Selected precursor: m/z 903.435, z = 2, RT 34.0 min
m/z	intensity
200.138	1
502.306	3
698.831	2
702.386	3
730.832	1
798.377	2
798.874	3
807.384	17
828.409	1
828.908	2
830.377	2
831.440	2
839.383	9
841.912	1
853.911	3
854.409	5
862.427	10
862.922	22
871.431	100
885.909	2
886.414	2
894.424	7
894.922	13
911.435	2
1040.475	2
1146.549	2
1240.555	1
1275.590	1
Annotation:
502.306,y4+
702.386,y6+
1146.549,y9+
1275.590,y10+
730.832,b11++
830.377,b13++
911.435,b7-CH4SO+
1040.475,b8-CH4SO+
1240.555,b10-CH4SO+
200.138,a2+
871.431,precursor-CH4SO++
894.424,precursor-H2O++
894.922,precursor-NH3++
Possible peptides:
1. QVM[Oxidation]REWEEAERQAK (99%)
Elemental formula: C75H120N24O26S; Calculated monoisotopic mass: 1804.8526 Da; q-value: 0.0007; Protein's organism: Homo sapiens; Precursor neutral mass: 1804.855 Da

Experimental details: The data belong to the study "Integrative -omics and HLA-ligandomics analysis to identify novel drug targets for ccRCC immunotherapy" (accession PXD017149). Taxon: Homo sapiens. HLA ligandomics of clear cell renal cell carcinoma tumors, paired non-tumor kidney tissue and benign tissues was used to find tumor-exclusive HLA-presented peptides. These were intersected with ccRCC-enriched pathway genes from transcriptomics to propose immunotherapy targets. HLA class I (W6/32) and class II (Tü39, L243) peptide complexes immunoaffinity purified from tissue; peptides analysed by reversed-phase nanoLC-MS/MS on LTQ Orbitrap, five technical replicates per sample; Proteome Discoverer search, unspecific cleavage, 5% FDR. Sample conditions: material: tumor tissue; clinical group: clear cell renal cell carcinoma; extract: HLA class II peptides (Tü39 and L243 immunoprecipitation). Enzyme: none (no digestion step). Run on LTQ Orbitrap, fragmented with HCD.